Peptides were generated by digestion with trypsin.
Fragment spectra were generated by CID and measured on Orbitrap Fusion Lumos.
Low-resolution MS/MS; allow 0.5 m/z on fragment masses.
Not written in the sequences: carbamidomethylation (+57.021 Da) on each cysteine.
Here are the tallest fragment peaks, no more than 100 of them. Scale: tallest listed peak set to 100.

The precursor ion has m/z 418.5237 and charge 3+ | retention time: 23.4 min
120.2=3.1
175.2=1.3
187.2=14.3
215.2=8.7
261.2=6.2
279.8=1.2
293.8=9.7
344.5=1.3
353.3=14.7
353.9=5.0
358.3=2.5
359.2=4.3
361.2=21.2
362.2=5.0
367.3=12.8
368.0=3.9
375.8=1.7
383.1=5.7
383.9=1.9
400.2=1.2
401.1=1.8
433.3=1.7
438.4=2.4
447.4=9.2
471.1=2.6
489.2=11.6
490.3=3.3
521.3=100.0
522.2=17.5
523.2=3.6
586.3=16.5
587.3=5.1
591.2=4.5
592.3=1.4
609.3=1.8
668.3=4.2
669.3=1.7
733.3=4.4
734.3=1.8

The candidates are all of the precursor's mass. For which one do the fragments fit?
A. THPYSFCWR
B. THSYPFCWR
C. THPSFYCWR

B

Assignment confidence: 99%
Fragment ions:
  175.2 y(1)
  361.2 y(2)
  521.3 y(3)
  261.2 y(3)(2+)
  668.3 y(4)
  383.1 y(5)(2+)
  489.2 b(4)
  586.3 b(5)
  293.8 b(5)(2+)
  733.3 b(6)
  367.3 b(6)(2+)
  447.4 b(7)(2+)
  471.1 b(4)-H2O
  358.3 b(6)-H2O(2+)
  438.4 b(7)-H2O(2+)
  362.2 y(2) isotope
  490.3 b(4) isotope
  522.2 y(3) isotope
  587.3 b(5) isotope
  669.3 y(4) isotope
  734.3 b(6) isotope